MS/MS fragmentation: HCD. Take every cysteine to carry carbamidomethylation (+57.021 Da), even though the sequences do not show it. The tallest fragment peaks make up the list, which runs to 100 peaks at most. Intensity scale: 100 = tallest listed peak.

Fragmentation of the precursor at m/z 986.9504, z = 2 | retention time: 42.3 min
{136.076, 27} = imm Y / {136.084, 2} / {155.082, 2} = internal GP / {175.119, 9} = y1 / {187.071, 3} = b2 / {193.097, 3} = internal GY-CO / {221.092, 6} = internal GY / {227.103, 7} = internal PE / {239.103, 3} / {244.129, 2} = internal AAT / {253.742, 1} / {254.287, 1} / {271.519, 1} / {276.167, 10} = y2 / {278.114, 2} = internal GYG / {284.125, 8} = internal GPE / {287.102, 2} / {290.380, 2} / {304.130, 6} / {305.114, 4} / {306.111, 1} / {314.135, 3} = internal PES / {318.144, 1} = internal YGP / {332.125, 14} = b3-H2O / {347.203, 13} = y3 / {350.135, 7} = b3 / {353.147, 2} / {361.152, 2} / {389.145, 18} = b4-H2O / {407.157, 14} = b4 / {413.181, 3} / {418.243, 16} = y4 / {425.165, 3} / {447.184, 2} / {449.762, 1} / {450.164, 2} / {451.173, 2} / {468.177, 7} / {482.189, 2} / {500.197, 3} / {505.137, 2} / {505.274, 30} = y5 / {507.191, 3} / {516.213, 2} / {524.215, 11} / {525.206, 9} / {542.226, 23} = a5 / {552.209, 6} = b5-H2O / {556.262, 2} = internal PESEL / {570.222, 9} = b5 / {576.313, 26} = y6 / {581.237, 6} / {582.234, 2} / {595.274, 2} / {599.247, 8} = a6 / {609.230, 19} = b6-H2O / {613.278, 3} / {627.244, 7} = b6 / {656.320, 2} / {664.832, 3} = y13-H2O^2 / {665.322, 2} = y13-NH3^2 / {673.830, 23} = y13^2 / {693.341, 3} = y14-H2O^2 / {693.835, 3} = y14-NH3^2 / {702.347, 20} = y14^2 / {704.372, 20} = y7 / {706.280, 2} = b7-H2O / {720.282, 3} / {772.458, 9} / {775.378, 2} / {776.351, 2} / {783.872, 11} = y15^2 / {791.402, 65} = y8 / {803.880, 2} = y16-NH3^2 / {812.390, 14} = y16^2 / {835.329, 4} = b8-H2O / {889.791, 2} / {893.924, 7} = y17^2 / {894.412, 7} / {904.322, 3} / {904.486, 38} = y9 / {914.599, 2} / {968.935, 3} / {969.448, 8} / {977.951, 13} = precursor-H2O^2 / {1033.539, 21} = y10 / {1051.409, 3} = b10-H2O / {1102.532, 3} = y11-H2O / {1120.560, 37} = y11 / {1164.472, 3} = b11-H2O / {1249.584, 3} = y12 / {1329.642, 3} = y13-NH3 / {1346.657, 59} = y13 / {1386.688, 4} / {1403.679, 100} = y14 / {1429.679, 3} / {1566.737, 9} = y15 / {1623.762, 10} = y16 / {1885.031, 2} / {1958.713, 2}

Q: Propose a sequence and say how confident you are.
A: EGYGYGPESELSQASAATR
Probability correct: 99%

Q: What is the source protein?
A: RNA-binding protein 4B (RBM4B, Q9BQ04), residues 318 to 336.

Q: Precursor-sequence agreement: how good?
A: The error is +2.7 ppm, given a calculated m/z of 986.9478.